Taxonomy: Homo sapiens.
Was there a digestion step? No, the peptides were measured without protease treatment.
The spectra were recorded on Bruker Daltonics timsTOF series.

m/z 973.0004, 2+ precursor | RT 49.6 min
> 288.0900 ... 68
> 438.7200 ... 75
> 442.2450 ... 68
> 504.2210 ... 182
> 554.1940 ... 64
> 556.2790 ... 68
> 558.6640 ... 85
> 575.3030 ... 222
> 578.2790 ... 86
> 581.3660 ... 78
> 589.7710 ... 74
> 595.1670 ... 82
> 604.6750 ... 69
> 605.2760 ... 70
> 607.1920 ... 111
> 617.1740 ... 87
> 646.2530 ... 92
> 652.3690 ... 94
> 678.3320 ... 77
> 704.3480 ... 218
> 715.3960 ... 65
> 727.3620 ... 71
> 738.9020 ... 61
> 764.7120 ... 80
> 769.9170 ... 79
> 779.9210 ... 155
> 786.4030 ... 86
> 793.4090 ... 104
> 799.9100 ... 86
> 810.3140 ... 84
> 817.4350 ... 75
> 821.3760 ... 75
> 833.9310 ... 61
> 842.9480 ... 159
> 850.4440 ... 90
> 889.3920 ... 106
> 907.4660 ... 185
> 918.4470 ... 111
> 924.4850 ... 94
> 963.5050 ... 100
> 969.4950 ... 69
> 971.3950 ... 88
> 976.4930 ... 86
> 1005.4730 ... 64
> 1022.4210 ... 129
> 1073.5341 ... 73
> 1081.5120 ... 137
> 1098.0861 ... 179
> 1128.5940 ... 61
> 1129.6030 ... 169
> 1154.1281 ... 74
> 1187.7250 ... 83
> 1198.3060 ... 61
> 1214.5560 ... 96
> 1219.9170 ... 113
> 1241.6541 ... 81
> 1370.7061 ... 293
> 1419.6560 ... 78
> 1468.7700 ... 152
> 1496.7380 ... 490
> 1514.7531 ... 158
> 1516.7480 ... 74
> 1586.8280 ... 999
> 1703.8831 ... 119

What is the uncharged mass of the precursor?
From (m/z − 1.00728) × 2 we get 1943.986 Da.

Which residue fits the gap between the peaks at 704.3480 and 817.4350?
The separation is 113.0870, consistent with leucine or isoleucine (L/I) at residue mass 113.0841.

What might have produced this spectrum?
LEFSPSKEPILESGAVEL
Estimated probability: 0.99
Competing matches: -

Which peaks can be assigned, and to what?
[(575.3030, "y6"), (704.3480, "y7"), (817.4350, "y8"), (1468.7700, "y14"), (918.4470, "b8"), (1128.5940, "b10"), (1241.6541, "b11"), (1370.7061, "b12"), (1514.7531, "b14"), (793.4090, "b15^2+"), (842.9480, "b16^2+"), (907.4660, "b17^2+"), (769.9170, "y15-17^2+"), (556.2790, "b5-18"), (1496.7380, "b14-18"), (833.9310, "b16-18^2+"), (652.3690, "internal PSKEPI")]